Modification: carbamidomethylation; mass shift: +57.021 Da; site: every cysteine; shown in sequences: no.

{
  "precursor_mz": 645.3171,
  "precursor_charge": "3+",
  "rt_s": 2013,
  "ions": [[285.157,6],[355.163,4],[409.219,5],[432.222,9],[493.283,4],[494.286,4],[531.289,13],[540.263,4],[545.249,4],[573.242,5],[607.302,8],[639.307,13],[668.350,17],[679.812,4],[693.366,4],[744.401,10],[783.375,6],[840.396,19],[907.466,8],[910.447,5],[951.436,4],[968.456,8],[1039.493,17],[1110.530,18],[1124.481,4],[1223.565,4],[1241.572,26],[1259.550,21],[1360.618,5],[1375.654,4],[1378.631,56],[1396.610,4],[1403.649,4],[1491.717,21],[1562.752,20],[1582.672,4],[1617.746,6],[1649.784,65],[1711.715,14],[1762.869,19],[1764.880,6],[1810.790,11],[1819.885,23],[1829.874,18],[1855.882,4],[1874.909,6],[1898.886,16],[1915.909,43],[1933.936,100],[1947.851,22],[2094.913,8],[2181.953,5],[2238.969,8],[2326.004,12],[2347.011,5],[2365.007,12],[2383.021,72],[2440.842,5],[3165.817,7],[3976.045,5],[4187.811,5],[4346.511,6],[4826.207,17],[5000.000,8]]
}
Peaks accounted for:
  285.157 b3
  355.163 b4-NH3
  409.219 SALH internal
  432.222 y4
  531.289 y5
  607.302 y18 3+
  639.307 p-H2O 3+
  668.350 y6
  693.366 b7
  783.375 y7
  840.396 y8
  910.447 y18 2+
  951.436 y9-NH3
  968.456 y9
  1039.493 y10
  1110.530 y11
  1223.565 y12-H2O
  1241.572 y12
  1360.618 y13-H2O
  1375.654 a14
  1378.631 y13
  1403.649 b14
  1491.717 y14
  1562.752 y15
  1617.746 b16
  1649.784 y16
  1762.869 y17
  1819.885 y18
  1933.936 p
Ranking:
  NGLSALHMAAQGDHVDAAR: 0.99
Mods: none
Formula: C79H128N28O27S
Mass error: +3.6 ppm
Residues whose order the peaks leave open: A17-R19

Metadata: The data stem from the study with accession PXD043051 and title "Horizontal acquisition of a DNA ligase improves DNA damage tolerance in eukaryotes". The material is from Adineta vaga. Digestion enzyme: trypsin. The mass spectrometer was timsTOF Pro.